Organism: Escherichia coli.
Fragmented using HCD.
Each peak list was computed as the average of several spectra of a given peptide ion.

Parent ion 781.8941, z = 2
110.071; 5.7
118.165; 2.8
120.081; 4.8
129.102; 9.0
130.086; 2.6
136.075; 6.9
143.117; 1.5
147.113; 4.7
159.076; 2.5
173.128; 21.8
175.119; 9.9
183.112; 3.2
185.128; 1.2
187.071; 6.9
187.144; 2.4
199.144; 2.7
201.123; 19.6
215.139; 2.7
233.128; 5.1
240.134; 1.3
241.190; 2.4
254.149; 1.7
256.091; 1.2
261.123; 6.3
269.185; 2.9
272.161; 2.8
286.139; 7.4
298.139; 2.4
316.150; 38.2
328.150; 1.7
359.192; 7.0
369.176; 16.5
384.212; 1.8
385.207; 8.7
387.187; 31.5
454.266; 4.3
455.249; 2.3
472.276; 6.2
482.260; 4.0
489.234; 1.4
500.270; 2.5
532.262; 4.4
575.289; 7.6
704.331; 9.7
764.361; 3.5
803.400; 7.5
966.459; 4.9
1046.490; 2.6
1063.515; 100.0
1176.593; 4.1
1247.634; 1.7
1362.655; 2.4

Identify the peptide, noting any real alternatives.
SIDALPYVEAGSNAR - firm, 99%

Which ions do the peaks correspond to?
136.075 [imm Y]; 159.076 [DA-CO internal]; 173.128 [a(2)]; 175.119 [y(1)]; 183.112 [b(2)-H2O]; 185.128 [AL internal]; 187.071 [DA internal]; 201.123 [b(2)]; 233.128 [PY-CO internal]; 261.123 [PY internal]; 298.139 [b(3)-H2O]; 316.150 [b(3)]; 359.192 [a(4)]; 369.176 [b(4)-H2O]; 387.187 [b(4)]; 472.276 [a(5)]; 482.260 [b(5)-H2O]; 489.234 [PYVE internal]; 500.270 [b(5)]; 532.262 [y(10)++]; 575.289 [y(6)]; 704.331 [y(7)]; 803.400 [y(8)]; 966.459 [y(9)]; 1046.490 [y(10)-NH3]; 1063.515 [y(10)]; 1176.593 [y(11)]; 1247.634 [y(12)]; 1362.655 [y(13)]

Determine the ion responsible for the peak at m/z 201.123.
The ion at m/z 201.123 is b(2), corresponding to the first 2 residues (SI), charge 1+.